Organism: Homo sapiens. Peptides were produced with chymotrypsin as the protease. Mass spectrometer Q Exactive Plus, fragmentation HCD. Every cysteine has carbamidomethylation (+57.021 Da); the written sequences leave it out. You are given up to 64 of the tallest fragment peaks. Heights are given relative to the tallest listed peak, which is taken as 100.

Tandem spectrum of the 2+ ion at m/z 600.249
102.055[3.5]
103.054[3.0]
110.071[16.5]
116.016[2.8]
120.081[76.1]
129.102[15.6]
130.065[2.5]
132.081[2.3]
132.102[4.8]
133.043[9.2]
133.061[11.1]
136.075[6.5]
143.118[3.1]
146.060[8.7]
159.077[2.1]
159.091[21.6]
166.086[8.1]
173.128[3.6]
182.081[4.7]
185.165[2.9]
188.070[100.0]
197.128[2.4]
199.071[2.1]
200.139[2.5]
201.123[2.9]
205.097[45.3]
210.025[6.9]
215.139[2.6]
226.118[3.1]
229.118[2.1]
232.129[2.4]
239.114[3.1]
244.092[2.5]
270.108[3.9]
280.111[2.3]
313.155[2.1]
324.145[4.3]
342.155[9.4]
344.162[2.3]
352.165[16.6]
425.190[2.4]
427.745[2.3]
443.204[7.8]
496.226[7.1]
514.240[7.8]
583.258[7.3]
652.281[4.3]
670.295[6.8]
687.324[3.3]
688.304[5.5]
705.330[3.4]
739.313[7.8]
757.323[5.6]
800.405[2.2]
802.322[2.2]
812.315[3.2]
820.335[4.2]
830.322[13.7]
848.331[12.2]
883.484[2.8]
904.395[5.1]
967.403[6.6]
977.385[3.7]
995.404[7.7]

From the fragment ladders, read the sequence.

With a charge of 2+, the precursor at m/z 600.249 amounts to 1198.483 Da as a neutral molecule.

b ions: N-terminus first, starting mass one proton (1.007):
b2 205.097: +204.090 = tentatively F + G, order unknown
b3 342.155: +137.058 = H
b4 443.204: +101.049 = T
b5 514.240: +71.036 = A
b7 688.304: +174.064 = a mass that would fit S + S
b8 848.331: +160.027 = C(+57.02)
b9 995.404: +147.073 = F
From the last b ion up to MH+ less water: 186.08 = W

From these steps alone: <204.090>HTA<174.064>CFW.

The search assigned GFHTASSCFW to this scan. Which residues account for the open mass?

GF accounts for the 204.090 gap (calc. 204.090).
SS accounts for the 174.064 gap (calc. 174.064).
Calculated mass 1198.487 Da; observed 1198.483 Da.

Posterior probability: 99%
Interpreted peaks:
110.071 imm. H
120.081 imm. F
133.043 imm. C(cam)
159.077 AS internal
159.091 imm. W
205.097 b2
239.114 HT internal
324.145 b3-H2O
342.155 b3
352.165 y2
425.190 b4-H2O
443.204 b4
496.226 b5-H2O
514.240 b5
583.258 b6-H2O
670.295 b7-H2O
688.304 b7
820.335 a8
830.322 b8-H2O
848.331 b8
967.403 a9
977.385 b9-H2O
995.404 b9